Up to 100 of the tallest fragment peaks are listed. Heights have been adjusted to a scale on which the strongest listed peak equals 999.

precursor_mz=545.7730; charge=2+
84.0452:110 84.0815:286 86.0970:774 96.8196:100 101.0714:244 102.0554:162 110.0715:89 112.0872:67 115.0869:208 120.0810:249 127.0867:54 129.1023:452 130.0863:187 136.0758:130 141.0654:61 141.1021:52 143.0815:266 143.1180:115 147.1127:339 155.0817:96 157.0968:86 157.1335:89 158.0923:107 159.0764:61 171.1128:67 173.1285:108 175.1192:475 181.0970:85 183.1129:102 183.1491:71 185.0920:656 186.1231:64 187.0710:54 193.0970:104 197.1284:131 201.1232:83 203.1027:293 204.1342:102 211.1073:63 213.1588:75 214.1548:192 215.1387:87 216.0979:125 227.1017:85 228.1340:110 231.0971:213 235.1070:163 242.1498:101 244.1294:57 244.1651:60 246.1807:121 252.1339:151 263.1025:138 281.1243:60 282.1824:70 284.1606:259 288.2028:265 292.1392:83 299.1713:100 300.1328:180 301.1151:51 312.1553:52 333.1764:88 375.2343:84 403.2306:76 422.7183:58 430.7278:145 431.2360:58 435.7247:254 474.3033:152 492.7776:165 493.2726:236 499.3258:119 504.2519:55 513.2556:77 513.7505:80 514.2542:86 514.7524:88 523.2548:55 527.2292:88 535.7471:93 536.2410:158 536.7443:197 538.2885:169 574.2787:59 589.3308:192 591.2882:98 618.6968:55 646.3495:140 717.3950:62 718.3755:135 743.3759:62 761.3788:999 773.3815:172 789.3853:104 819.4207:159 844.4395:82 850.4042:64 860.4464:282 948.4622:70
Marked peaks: 175.1192 (y1), 288.2028 (y2), 403.2306 (y3), 589.3308 (y5), 718.3755 (y6), 819.4207 (y7), 948.4622 (y8), 143.0815 (b2), 158.0923 (y1-NH3), 115.0869 (a2), 244.1294 (a3), 84.0452 (imm E-H2O), 86.0970 (imm L/I), 102.0554 (imm E), 112.0872 (imm R-NH3)
ID: AAETESVDIR [95%]
Formula: C44H75N13O19
Calculated monoisotopic mass: 1089.5302 Da
Precursor mass error: +1.1 ppm
Bonds covered: 7 of 9
Peptide ends: one end was not made by the enzyme

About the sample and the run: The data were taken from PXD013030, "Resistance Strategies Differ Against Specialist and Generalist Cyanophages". Conditions of this sample: organism: Synechococcus; treatment: uninfected. Digestion protease: trypsin. Data were collected with HCD fragmentation on Q Exactive.